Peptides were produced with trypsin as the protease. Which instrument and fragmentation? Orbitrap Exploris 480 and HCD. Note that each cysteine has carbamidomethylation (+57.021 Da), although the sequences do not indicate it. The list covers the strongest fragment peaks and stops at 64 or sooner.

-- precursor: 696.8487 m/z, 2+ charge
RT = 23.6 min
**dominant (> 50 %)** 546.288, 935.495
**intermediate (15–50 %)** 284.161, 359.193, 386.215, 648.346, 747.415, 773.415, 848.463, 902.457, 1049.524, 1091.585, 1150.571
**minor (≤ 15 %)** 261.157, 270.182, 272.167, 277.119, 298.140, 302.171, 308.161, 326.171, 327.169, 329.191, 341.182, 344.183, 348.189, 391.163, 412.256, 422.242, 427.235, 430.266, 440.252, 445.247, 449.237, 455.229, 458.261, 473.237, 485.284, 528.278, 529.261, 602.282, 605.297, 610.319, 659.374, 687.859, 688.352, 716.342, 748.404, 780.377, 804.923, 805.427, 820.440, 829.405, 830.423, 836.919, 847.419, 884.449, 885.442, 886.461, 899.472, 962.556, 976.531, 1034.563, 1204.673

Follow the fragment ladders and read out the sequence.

The 2+ precursor ion, m/z 696.8487, has neutral mass 1391.683 Da.

In the y series, reading runs from the C-terminus and begins at water plus a proton (19.018):
y2 261.157: +242.139 = a gap that fits E + L/I, or K + N (order open)
y3 348.189: +87.032 = S
y4 449.237: +101.048 = T
y5 546.288: +97.051 = P
y6 659.374: +113.086 = L/I
y7 773.415: +114.041 = N
y8 902.457: +129.042 = E
y9 1049.524: +147.067 = F
y10 1150.571: +101.047 = T
Taking the last y ion from MH+ leaves 242.12 = a gap that fits E + L/I, or K + N, or N + Q (order open)

b series, read from the N-terminus, beginning at a proton (1.007):
b(n) 344.183: +343.176 = an unresolved gap
b(n) 847.419: +503.236 = an unresolved gap

Combined: <242.12>TFENLPTS<242.139>. These steps give only the mass of each gap. L is written for L/I.

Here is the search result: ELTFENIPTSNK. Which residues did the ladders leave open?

242.12: EL, 242.127 by calculation
242.139: NK, 242.138 by calculation
The whole peptide comes to 1391.693 Da, against 1391.683 measured.

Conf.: 0.90
Labelled peaks:
y2: 261.157
b3-H2O: 326.171
b3: 344.183
y3: 348.189
FEN internal: 391.163
y4: 449.237
b4-H2O: 473.237
y5-H2O: 528.278
y5-NH3: 529.261
y5: 546.288
b5-H2O: 602.282
y6: 659.374
p-H2O(2+): 687.859
p-NH3(2+): 688.352
y7: 773.415
b7-H2O: 829.405
b7: 847.419
y8-H2O: 884.449
y8-NH3: 885.442
y8: 902.457
y9: 1049.524
y10: 1150.571